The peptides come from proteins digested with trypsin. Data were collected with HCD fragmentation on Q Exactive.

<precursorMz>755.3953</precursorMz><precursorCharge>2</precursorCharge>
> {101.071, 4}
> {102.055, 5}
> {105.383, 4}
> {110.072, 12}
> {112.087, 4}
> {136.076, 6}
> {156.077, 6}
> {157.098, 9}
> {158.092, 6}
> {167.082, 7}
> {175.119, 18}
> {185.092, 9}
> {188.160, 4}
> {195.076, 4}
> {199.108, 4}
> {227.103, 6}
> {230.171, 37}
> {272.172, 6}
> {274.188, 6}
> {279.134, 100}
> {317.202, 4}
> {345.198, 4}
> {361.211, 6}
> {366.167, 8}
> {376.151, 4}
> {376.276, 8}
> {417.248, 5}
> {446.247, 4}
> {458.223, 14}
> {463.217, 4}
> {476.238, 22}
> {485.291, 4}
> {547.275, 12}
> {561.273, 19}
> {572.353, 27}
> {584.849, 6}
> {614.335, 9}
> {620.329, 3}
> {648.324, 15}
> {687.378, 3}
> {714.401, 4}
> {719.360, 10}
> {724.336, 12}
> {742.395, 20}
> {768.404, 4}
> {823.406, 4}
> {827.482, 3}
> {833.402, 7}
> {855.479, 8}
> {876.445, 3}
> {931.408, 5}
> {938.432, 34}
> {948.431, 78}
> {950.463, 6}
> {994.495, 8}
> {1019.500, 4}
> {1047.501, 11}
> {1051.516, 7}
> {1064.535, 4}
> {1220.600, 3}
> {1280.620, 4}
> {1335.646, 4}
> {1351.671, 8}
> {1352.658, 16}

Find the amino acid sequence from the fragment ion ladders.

With m/z 755.3953 and charge 2+, the precursor has a neutral mass of 1508.776 Da.

The y ladder begins at 19.018 (water plus a proton) and is read from the C-terminus:
y1 175.119: +156.101 = R
y? 572.353: +397.234 = a stretch of undetermined residues
y? 687.378: +115.025 = D
y? 1064.535: +377.157 = a stretch of undetermined residues
Intact peptide (MH+) less the final y ion: 445.25 = a gap that may be D + T, or E + S, after taking off the terminal +229.16 (this step gives no order)

b fragments, read from the N-terminus, starting with one proton (1.007):
b1 317.202: +316.195 = S with the terminal +229.16
b2 446.247: +129.045 = E
b3 561.273: +115.026 = D
b4 724.336: +163.063 = Y
b5 823.406: +99.070 = V
b6 938.432: +115.026 = D
b7 1051.516: +113.084 = L/I

Across the two ladders, b 1051.516 to the complement of y 175.119: 284.16 = a gap that may be Q + R (this step gives no order)

The steps fix [TMT6plex]-SEDYVDL[gap 284.16]R, where a mass stands for residues that they leave open. Each L may be isoleucine.

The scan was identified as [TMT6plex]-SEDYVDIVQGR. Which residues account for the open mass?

The gap of 284.16 is VQG, calculated 284.148.
The peptide's calculated mass is 1508.767 Da.

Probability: 99%
Matched peaks:
101.071  imm(Q)
102.055  imm(E)
112.087  imm(R-NH3)
136.076  imm(Y)
158.092  y(1)-NH3
175.119  y(1)
230.171  whole tag
317.202  b(1)
446.247  b(2)
561.273  b(3)
572.353  y(5)
687.378  y(6)
724.336  b(4)
823.406  b(5)
938.432  b(6)
1051.516  b(7)
1064.535  y(9)